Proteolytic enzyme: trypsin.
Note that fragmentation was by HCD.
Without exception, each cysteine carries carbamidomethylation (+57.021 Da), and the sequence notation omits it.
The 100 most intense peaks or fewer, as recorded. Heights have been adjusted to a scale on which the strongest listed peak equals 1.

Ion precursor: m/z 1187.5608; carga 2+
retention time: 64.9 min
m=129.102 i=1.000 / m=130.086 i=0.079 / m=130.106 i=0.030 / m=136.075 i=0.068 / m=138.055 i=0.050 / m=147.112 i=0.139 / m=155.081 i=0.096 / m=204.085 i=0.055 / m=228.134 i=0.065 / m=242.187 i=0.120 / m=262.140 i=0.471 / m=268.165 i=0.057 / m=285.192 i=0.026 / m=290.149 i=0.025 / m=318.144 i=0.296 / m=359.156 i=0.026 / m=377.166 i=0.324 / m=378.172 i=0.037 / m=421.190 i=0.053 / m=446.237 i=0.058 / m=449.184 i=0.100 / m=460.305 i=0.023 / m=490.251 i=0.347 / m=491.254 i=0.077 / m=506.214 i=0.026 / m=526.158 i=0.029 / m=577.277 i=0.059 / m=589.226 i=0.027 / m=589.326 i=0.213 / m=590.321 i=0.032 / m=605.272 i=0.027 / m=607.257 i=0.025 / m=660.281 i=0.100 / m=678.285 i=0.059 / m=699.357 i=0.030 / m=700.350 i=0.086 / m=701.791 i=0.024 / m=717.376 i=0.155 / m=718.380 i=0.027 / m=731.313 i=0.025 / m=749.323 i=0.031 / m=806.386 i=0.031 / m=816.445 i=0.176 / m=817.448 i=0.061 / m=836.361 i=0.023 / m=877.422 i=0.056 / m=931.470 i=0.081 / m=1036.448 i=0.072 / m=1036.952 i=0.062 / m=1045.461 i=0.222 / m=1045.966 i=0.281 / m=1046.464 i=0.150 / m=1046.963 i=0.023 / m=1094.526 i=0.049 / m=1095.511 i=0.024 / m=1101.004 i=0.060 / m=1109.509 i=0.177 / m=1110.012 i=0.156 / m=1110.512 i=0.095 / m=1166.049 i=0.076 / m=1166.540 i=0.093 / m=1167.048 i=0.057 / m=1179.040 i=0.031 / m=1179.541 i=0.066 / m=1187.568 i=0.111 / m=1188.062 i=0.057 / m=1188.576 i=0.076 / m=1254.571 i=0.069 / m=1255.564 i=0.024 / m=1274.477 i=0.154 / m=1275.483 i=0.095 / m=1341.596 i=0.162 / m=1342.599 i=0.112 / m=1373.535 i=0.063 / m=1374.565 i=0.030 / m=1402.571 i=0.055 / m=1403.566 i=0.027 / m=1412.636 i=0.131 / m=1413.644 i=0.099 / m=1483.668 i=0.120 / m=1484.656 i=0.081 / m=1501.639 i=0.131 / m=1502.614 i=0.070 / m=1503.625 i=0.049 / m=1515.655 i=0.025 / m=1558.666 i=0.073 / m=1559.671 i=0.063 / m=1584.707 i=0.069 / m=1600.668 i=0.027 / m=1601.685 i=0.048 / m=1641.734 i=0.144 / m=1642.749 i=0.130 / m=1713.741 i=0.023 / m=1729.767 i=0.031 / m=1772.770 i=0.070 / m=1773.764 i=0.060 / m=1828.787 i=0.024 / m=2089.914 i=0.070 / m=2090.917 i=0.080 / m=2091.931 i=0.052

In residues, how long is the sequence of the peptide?
It has 21 residues.

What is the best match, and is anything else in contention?
(carb)-IKPGYMGTAASCYDVQVIDDK (99%)

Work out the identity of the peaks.
129.102,a1
262.140,y2
490.251,y4
377.166,y3
318.144,PGY internal
1045.966,y19(2+) iso1
1045.461,y19(2+)
1109.509,y20(2+)
816.445,y7
1341.596,y11
1110.012,y20(2+) iso1
717.376,y6
1046.464,y19(2+) iso2
1641.734,y15
147.112,y1
1412.636,y12
1642.749,y15 iso1
1483.668,y13
1342.599,y11 iso1
449.184,PGYM internal
1413.644,y12 iso1
155.081,PG internal
1110.512,y20(2+) iso2
700.350,y6-NH3
931.470,y8
2090.917,y19 iso1
130.086,y1-NH3
491.254,y4 iso1
1558.666,b14
1036.448,y19-H2O(2+)
2089.914,y19
1772.770,y16
1584.707,y14
1254.571,y10
136.075,immonium Y
1179.541,precursor-NH3(2+) iso1
228.134,VQ internal
1559.671,b14 iso1
1036.952,y19-H2O(2+) iso1
817.448,y7 iso1
1101.004,y20-NH3(2+)
1773.764,y16 iso1
446.237,KPGY internal
268.165,b2-NH3
2091.931,y19 iso2
1094.526,y9
378.172,y3 iso1
1179.040,precursor-NH3(2+)
699.357,y6-H2O
130.106,a1 iso1
526.158,SCYD internal
718.380,y6 iso1
359.156,y3-H2O
285.192,b2
607.257,PGYMGT internal
1255.564,y10 iso1
1046.963,y19(2+) iso3

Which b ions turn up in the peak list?
b2 and b14.